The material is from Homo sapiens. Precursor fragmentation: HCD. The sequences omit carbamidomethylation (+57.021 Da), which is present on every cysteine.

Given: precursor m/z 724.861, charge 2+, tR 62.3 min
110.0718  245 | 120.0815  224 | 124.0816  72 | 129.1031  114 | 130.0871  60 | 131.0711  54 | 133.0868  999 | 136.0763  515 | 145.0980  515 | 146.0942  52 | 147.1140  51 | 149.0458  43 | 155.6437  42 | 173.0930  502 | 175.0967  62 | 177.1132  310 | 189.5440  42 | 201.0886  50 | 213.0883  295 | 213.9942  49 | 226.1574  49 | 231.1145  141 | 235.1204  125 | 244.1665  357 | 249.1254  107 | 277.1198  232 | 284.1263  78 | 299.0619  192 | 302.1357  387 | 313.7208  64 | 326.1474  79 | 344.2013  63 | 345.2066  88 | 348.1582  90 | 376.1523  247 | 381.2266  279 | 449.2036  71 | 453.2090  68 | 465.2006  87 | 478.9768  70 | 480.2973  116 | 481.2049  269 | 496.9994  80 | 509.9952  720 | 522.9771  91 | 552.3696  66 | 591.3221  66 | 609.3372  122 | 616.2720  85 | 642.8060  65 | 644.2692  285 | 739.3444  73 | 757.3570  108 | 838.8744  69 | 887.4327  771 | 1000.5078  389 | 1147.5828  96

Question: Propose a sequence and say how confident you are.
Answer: TAEFLYDEVHPK
P(correct): 0.99
Other candidates: none close

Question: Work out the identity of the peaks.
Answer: immonium H = 110.07, immonium F = 120.08, y1-H2O = 129.10, y1-NH3 = 130.09, immonium Y = 136.08, a2 = 145.10, y1 = 147.11, b2 = 173.09, internal-AE = 201.09, y2-H2O = 226.16, internal-HP = 235.12, y2 = 244.17, internal-EF-CO = 249.13, internal-EF = 277.12, b3-H2O = 284.13, b3 = 302.14, internal-AEF = 348.16, y3 = 381.23, b4 = 449.20, y4 = 480.30, internal-DEVH = 481.20, y5-H2O = 591.32, y5 = 609.34, b11-H2O 2+ = 642.81, y7 = 887.43, y8 = 1000.51, y9 = 1147.58